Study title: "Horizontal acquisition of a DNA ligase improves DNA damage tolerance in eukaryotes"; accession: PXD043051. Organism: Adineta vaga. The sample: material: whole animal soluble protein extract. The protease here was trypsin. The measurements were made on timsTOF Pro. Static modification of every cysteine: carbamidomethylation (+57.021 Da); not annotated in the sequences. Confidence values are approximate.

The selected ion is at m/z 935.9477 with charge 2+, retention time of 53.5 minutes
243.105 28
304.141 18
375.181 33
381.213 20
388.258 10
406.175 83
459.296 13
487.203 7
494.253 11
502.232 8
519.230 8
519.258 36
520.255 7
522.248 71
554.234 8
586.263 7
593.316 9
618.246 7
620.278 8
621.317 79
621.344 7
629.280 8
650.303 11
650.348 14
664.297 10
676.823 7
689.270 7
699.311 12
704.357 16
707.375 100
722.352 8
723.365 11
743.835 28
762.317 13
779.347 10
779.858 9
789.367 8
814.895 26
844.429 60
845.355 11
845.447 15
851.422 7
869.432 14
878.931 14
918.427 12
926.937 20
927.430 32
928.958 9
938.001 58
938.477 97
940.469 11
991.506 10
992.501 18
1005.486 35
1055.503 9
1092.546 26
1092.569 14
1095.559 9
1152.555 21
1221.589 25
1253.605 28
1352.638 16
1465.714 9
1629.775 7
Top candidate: NQYLMETFHGPTASFK
Confidence: high, 99%
Formula: C85H123N21O25S
Precursor mass error: +4.7 ppm
Explained intensity: 42%
Bond coverage: 12 of 15
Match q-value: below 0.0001
Precursor neutral mass: 1869.881 Da
Fragment matches:
381.213 y3 +SFK
650.348 y6 +PTA
707.375 y7 +G
844.429 y8 +H
991.506 y9 +F
1092.546 y10 +T
1221.589 y11 +E
1352.638 y12 +M
676.823 y12^2+
1465.714 y13 +L
814.895 y14^2+ +Y
878.931 y15^2+ +Q
243.105 b2 +NQ
406.175 b3 +Y
519.258 b4 +L
650.303 b5 +M
779.347 b6 +E
789.367 b14^2+
502.232 b4-NH3
762.317 b6-NH3
926.937 precursor-H2O^2+
927.430 precursor-NH3^2+